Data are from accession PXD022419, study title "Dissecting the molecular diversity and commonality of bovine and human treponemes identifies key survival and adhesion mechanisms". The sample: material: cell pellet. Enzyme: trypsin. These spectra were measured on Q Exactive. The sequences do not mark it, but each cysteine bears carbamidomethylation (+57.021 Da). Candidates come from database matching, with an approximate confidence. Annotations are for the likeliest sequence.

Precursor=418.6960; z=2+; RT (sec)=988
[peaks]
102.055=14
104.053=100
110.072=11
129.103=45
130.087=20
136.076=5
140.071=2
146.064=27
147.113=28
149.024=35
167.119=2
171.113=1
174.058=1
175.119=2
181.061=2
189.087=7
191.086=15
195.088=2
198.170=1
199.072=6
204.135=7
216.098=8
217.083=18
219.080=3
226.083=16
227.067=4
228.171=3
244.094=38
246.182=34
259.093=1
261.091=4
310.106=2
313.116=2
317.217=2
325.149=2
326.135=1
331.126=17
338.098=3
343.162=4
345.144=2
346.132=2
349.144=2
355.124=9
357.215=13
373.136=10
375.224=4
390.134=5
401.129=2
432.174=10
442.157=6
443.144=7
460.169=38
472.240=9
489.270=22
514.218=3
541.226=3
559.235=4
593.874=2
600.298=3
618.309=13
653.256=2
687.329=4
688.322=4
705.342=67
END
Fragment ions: 147.113 (y1 +K); 246.182 (y2 +V); 375.224 (y3 +E); 489.270 (y4 +N); 618.309 (y5 +E); 705.342 (y6 +S); 219.080 (b2 +MS); 129.103 (y1-H2O); 130.087 (y1-NH3); 228.171 (y2-H2O); 357.215 (y3-H2O); 472.240 (y4-NH3); 600.298 (y5-H2O); 687.329 (y6-H2O); 688.322 (y6-NH3); 191.086 (a2); 189.087 (SE-CO internal); 199.072 (SE-H2O internal); 216.098 (EN-CO internal); 217.083 (SE internal); 226.083 (EN-H2O internal); 244.094 (EN internal); 313.116 (SEN-H2O internal); 325.149 (NEV-H2O internal); 331.126 (SEN internal); 343.162 (NEV internal); 355.124 (ENE-H2O internal); 373.136 (ENE internal); 460.169 (SENE internal); 102.055 (E immonium); 104.053 (M immonium)
Best hit: MSENEVK
ID confidence: very high
Mods: none
Chemical formula: C33H57N9O14S
Calculated monoisotopic mass: 835.3746 Da
Error: +3.4 ppm
Matched intensity: 78%
Backbone bonds with an ion: 6 of 6
Neutral mass: 835.377 Da
Residues the ladder does not order: none